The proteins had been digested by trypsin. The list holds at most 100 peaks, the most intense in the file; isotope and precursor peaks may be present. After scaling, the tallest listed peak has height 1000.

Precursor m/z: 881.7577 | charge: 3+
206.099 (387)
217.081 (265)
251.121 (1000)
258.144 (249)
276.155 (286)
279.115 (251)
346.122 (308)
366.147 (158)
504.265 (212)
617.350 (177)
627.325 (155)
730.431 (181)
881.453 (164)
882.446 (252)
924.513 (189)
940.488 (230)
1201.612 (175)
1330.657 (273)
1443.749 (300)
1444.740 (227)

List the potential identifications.
  MFSEEYQTALLENYH[Carbamidomethyl]LILDEK (prob. 90%)

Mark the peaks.
a2 (251.121), int SEE (346.122), y11 (1443.749), y2 (276.155), y10 (1330.657), int SE (217.081), b2 (279.115), y2-H2O (258.144), y11 isotope (1444.740), y4 (504.265), y7 (924.513), y6 (730.431), y5 (617.350), y9 (1201.612), b3 (366.147)

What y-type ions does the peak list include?
y2, y4, y5, y6, y7, y9, y10 and y11.

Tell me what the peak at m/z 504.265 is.
The ion y4 accounts for m/z 504.265: the last 4 residues (LDEK), charge 1+.

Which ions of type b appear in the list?
b2 and b3.

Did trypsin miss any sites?
None were missed.